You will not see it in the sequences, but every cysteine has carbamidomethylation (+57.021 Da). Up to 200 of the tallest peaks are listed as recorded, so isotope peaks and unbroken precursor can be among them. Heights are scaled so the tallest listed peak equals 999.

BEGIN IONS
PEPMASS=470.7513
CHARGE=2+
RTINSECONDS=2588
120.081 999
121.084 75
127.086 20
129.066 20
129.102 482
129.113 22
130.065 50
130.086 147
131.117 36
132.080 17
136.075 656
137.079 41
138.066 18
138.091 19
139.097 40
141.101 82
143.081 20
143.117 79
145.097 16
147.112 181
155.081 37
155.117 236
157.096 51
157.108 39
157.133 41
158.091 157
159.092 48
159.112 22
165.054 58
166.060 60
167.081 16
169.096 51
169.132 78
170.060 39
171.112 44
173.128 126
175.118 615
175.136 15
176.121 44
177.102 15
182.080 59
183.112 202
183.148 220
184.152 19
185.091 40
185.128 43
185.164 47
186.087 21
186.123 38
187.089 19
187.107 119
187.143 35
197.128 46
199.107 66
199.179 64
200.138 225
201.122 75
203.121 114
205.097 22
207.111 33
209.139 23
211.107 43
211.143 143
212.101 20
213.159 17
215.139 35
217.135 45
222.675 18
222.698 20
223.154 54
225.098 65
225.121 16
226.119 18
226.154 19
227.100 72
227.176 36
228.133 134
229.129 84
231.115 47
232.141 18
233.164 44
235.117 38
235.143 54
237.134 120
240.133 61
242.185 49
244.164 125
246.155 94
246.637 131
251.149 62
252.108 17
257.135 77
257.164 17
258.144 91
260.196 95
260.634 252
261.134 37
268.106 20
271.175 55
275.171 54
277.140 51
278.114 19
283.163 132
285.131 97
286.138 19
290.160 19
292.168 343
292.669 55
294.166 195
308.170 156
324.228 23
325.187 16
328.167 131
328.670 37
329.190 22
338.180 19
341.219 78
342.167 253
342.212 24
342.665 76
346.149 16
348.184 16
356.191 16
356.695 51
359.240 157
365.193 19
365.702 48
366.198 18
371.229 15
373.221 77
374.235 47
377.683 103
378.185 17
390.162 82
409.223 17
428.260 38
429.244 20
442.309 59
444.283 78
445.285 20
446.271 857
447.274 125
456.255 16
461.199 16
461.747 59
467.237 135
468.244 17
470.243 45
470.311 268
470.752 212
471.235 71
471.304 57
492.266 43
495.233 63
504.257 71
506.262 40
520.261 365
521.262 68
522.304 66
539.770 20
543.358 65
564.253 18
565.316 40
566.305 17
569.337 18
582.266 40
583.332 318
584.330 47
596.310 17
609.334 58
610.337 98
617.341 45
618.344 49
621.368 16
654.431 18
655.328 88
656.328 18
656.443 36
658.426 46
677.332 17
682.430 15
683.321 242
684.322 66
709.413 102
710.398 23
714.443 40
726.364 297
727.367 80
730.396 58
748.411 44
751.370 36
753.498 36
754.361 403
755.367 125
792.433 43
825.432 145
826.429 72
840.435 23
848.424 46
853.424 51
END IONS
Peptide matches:
1) (pyro)-QVFHSLAR	firm, 99%
Modifications: cyclisation to pyroglutamate on the N-terminus
Elemental formula: C43H65N13O11
Theoretical neutral mass: 939.4927 Da
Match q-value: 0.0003
Protein's organism: Mus musculus
Measured neutral mass: 939.488 Da
Residues whose order the peaks leave open: Q1-V2
Explained peaks: 120.081 = imm(F), 121.084 = imm(F) M+1, 129.113 = imm(R), 157.108 = y1-H2O, 158.091 = y1-NH3, 175.118 = y1, 176.121 = y1 M+1, 183.112 = a2, 211.107 = b2, 229.129 = y2-NH3, 246.155 = y2, 283.163 = y5-H2O++, 292.168 = y5++, 292.669 = y5++ M+1, 338.180 = internal-HSL, 342.212 = y3-NH3, 356.695 = y6-H2O++, 359.240 = y3, 365.702 = y6++, 428.260 = y4-H2O, 429.244 = y4-NH3, 446.271 = y4, 447.274 = y4 M+1, 461.747 = prec-H2O++, 467.237 = a4, 468.244 = a4 M+1, 470.752 = prec++, 471.235 = internal-VFHS, 495.233 = b4, 564.253 = b5-H2O, 565.316 = y5-H2O, 566.305 = y5-NH3, 582.266 = b5, 583.332 = y5, 584.330 = y5 M+1, 677.332 = b6-H2O, 730.396 = y6

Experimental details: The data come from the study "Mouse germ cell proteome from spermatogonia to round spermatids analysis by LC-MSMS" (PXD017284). Biological source: Mus musculus. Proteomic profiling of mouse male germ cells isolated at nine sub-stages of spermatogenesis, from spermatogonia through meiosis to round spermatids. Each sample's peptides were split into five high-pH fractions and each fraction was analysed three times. Recorded for this sample: material: male germ cells; fraction: fraction 5. The peptides come from proteins digested with trypsin. Instrument: Q Exactive HF (fragmentation by HCD).